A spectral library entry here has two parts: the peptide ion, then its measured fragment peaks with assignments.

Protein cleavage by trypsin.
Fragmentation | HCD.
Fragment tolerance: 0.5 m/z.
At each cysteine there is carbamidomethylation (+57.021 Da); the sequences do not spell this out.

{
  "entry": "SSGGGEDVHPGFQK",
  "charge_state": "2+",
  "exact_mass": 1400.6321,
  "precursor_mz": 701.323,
  "peak_mz": [129.09,130.07,134.02,147.04,155.12,157.02,159.99,175.07,175.98,178.00,178.50,178.97,179.93,187.05,191.95,209.97,210.94,212.00,213.97,222.06,244.02,257.08,258.08,262.02,272.05,275.07,280.03,295.99,302.02,303.13,312.03,402.12,422.16,430.11,431.05,457.05,479.27,480.13,557.26,559.28,576.31,577.22,578.18,586.05,590.14,595.14,614.67,624.15,652.22,653.15,690.22,696.39,714.28,782.32,798.32,813.37,826.27,927.41,928.42,1057.43,1082.44,1114.37,1171.51,1228.54],
  "y": [5,4,3,11,2,3,10,3,6,100,3,6,2,2,2,25,2,2,2,2,3,3,3,10,2,2,5,3,3,2,2,3,2,3,3,2,5,4,2,2,25,23,3,2,2,2,7,2,4,4,2,3,5,2,3,3,3,2,3,2,3,3,4,4],
  "ion": ["y(1)-H2O","","","y(1) or a(2)","","b(2)-H2O","","b(2)","","","","","","","","","","","","","","y(2)-H2O","y(2)-NH3","","","y(2)","","","","","","","y(3)","","","","y(4)","","y(10)++","y(5)-NH3","y(5)","","","","b(7)","","","","","","","y(6)-NH3","","","a(9)","","b(9)","","","","","","",""]
}
ID confidence: high

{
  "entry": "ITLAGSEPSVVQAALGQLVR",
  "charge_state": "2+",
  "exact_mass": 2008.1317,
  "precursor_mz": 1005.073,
  "peak_mz": [147.11,169.09,175.00,187.07,197.05,210.03,215.11,224.08,226.11,252.01,253.10,256.08,269.13,283.11,310.13,311.15,322.11,323.17,326.02,327.23,335.01,340.09,349.13,350.05,384.06,393.04,394.19,423.11,424.16,427.13,454.07,463.13,464.22,513.31,536.23,537.27,541.13,608.11,654.20,681.24,683.29,684.35,685.37,756.43,827.48,886.43,887.50,955.52,960.39,1049.47,1050.52,1054.53,1148.49,1235.62,1236.71,1337.74,1338.54,1338.91,1383.75,1466.91,1511.68,1553.81,1610.77,1611.85],
  "y": [10,42,9,16,10,10,13,14,10,10,7,9,15,9,29,7,11,15,9,11,8,9,8,14,10,8,10,8,8,7,10,13,9,13,11,12,9,10,8,8,10,8,13,10,11,17,7,12,10,10,15,29,13,12,7,100,18,27,14,11,12,13,24,13],
  "ion": ["","","y(1)","a(2)","b(2)-H2O","","b(2)","","","","","y(2)-H2O","","","b(3)-H2O","","","","","","","","","","","","","","","","","","","","","","","","b(7)-H2O","","","","y(6)","y(7)","y(8)","","","y(9)","","","","b(11) or y(10)","","b(13)-H2O","","y(13)","","","","y(14)","","y(15)","y(16)","y(16) isotope"]
}
ID confidence: high

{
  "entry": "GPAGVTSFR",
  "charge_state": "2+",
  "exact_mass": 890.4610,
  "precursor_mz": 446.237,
  "peak_mz": [101.04,110.04,115.02,116.01,120.07,127.01,127.40,129.05,134.92,141.01,143.96,149.02,152.99,155.01,157.02,158.09,160.00,169.01,173.07,175.11,175.99,178.01,181.10,182.01,183.09,198.06,200.16,207.00,208.08,209.97,212.02,219.03,226.02,228.11,235.02,270.00,283.08,297.13,303.21,305.09,322.23,329.00,342.00,354.12,359.00,359.90,374.04,392.19,398.15,409.11,428.09,429.05,493.24,510.19,511.12,609.27,631.36,666.27,666.80,667.30,693.23,737.33,738.32,747.23],
  "y": [4,9,9,4,6,68,4,10,4,11,7,5,5,62,7,10,9,8,8,24,9,14,5,4,9,4,16,6,4,18,6,6,15,6,6,4,11,5,4,17,10,5,7,9,4,12,4,8,5,5,5,4,5,39,4,11,4,64,5,8,4,100,18,4],
  "ion": ["","","","","imm. F","a(2)","","","","","","","","b(2)","y(1)-H2O","y(1)-NH3","","","","y(1)","","","","","","a(3)","","","","","","","b(3)","","","","b(4)","","","y(2)-NH3 or y(5)++","y(2)","","","a(5)","","","","y(3)-NH3","","y(3)","","","y(4)-NH3","y(4)","y(4) isotope","y(5)","","y(6)","","","","y(7)","y(7) isotope",""]
}
ID confidence: high

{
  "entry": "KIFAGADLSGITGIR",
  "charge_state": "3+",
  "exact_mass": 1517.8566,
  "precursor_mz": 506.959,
  "peak_mz": [129.07,143.12,154.99,158.04,175.04,177.94,183.08,190.96,197.11,201.09,207.06,210.01,219.13,233.18,244.02,271.16,285.07,299.18,315.96,328.09,332.19,340.96,345.08,357.21,361.24,384.96,389.00,390.27,416.18,428.18,429.13,429.52,434.39,440.91,444.09,446.18,446.80,447.36,448.12,460.27,462.11,489.02,515.22,518.16,559.33,560.21,572.18,588.26,599.34,616.32,617.24,685.28,686.03,703.37,703.92,704.33,704.81,744.31,785.43,798.42,816.40,914.46,942.42,960.52],
  "y": [20,13,5,7,16,4,5,4,8,6,7,4,6,6,8,9,4,4,4,8,5,4,22,4,5,4,6,4,4,7,6,4,4,4,5,82,5,6,4,11,9,6,3,4,10,4,4,7,5,63,13,10,4,100,5,21,5,5,5,10,11,4,6,3],
  "ion": ["","","","y(1)-NH3","y(1)","","","","","","","","","","","y(2)-NH3","","","","","","","y(3)","","a(3)","","","","","y(4)-H2O","","","","","","y(4)","","","","b(4)","","","","","y(5)","y(5) isotope","","b(6)","y(6)-NH3","y(6)","y(6) isotope","b(7)-H2O","","y(7) or b(7)","","","","","","b(8)-H2O or y(8)-H2O","y(8) or b(8)","","b(10)-H2O","b(10)"]
}
ID confidence: high